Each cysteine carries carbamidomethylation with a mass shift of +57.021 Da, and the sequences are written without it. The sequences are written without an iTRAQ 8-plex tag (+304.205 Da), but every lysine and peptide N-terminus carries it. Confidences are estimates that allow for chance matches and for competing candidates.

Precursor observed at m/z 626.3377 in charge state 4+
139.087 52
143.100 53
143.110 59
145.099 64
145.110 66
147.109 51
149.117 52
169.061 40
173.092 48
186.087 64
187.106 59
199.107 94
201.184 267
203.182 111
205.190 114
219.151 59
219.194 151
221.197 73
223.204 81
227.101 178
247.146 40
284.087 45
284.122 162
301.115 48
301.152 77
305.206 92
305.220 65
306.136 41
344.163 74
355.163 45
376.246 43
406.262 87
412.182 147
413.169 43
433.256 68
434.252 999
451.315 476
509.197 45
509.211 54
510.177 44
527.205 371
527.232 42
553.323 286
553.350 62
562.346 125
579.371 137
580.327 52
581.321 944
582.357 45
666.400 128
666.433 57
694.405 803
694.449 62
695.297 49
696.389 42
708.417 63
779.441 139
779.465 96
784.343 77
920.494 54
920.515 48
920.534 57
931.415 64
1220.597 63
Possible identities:
  EFLPEGQDVSAFVAEQK - very high
Mods: only the fixed ones; Formula: C99[13C]14H176N26[15N]2O35; Theoretical neutral mass: 2501.3263 Da; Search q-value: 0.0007; Residues the ladder does not order: P4-E5, G6-D8, V9-V13
Identified fragments:
186.087 → internal GQ
187.106 → internal VS
199.107 → internal PE-CO
227.101 → internal PE
284.122 → internal PEG
406.262 → a(1)
412.182 → internal PEGQ
434.252 → b(1)
451.315 → y(1)
527.205 → internal PEGQD
553.323 → a(2)
562.346 → y(2)-NH3
579.371 → y(2)
581.321 → b(2)
666.400 → a(3)
694.405 → b(3)
708.417 → y(3)
779.465 → y(4)
920.494 → b(5)
1220.597 → b(8)

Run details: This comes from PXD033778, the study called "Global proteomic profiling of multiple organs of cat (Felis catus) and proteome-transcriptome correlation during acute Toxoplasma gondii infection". Organism(s): Felis catus. Sample details: time: 7 days post-infection. The digesting enzyme was trypsin. Acquired on TripleTOF 5600.